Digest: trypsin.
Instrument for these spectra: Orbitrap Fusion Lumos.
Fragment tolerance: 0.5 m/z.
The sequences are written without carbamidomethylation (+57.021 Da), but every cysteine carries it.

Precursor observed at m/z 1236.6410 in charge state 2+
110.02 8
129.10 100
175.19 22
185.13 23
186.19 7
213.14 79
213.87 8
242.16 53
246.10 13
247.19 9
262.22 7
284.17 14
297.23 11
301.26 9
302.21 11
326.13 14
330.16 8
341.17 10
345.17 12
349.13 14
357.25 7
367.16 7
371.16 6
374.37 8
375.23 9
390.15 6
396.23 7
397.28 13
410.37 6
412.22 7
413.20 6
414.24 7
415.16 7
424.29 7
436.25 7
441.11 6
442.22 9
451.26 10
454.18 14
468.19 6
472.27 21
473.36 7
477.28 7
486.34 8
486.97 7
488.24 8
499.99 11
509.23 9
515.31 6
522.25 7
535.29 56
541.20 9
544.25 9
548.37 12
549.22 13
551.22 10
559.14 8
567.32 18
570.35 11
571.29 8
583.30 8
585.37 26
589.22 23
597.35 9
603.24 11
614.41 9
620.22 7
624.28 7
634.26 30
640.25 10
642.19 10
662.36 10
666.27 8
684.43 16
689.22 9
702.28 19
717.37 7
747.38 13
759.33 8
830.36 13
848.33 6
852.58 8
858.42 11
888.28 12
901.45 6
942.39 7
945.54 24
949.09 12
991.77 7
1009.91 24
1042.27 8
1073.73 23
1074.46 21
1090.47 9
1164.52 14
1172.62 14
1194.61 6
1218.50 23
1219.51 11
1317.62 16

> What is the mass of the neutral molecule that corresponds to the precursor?
2471.267 Da, the result of (m/z minus 1.00728) times 2.

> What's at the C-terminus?
Arginine, symbol R.

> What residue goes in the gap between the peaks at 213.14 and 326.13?
The peaks are 112.99 apart, matching leucine or isoleucine (L/I) with residue mass 113.08.

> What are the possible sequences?
LVLKPGESAFIGADESPVNASGTGR
ID confidence: high, 99%

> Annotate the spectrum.
175.19 → y1
185.13 → a2
213.14 → b2
326.13 → b3
390.15 → y4
436.25 → b4-H2O
454.18 → b4
477.28 → y5
548.37 → y6
551.22 → b5
662.36 → y7
858.42 → y9
945.54 → y10
1009.91 → y21²⁺
1074.46 → y11
1194.61 → b12-H2O
1317.62 → y14

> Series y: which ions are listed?
y1, y4, y5, y6, y7, y9, y10, y11, y14 and y21.

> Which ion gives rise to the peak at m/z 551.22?
The peak at m/z 551.22 belongs to b5, i.e. the first 5 residues (LVLKP), charge 1+.

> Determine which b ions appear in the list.
b2, b3, b4 and b5.